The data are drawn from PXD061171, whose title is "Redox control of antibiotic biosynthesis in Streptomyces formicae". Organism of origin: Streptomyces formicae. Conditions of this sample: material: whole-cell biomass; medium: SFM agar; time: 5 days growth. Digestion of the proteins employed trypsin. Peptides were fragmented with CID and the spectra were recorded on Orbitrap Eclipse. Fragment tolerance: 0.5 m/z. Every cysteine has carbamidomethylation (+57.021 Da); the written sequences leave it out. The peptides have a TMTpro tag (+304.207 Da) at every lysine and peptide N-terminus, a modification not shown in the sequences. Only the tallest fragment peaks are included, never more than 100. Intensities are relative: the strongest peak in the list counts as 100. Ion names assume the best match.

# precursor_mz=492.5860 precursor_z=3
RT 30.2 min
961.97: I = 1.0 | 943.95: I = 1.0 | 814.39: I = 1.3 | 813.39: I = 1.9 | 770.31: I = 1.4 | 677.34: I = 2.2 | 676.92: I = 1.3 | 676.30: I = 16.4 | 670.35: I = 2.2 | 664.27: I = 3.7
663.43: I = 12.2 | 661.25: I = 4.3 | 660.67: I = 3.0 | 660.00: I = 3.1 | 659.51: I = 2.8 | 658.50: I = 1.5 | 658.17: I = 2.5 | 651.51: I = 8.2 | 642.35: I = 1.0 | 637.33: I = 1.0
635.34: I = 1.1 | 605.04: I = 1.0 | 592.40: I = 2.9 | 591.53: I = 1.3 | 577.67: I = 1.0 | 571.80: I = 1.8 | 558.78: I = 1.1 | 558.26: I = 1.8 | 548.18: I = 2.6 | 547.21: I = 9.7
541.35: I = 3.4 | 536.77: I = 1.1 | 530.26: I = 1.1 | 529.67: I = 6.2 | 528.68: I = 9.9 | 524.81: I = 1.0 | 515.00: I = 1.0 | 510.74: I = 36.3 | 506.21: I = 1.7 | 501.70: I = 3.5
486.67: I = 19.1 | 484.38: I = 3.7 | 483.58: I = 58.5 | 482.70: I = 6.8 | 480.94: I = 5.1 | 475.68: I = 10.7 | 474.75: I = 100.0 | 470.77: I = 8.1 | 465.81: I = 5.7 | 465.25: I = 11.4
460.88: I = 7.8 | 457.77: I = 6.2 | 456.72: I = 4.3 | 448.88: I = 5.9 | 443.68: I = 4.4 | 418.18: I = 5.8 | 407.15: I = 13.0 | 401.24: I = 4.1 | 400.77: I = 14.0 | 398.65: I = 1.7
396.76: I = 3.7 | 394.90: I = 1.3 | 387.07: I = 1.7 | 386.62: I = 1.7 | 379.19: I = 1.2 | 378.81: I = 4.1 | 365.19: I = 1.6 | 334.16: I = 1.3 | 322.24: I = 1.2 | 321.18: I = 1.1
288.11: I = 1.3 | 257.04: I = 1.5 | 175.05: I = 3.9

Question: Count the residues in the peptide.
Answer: The peptide has 11 residues.

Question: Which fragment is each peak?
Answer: 676.30: y6, 400.77: b5 2+, 407.15: y7 2+, 663.43: b4, 465.25: b6 2+, 547.21: y5, 651.51: b10 2+, 418.18: y4, 175.05: y1, 664.27: b4 iso1, 592.40: b3, 548.18: y5 iso1

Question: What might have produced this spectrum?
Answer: VTSAHEEGGER, very strong

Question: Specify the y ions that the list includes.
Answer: y1, y4, y5, y6 and y7.

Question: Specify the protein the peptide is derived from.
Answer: Glutamate synthase subunit beta (J4032_26290, A0ABY3WS64), residues 337 to 347 (shared; other genes: 1).

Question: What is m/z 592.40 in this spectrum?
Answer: m/z 592.40 is assigned as b3, that is, the first 3 residues (VTS), charge 1+.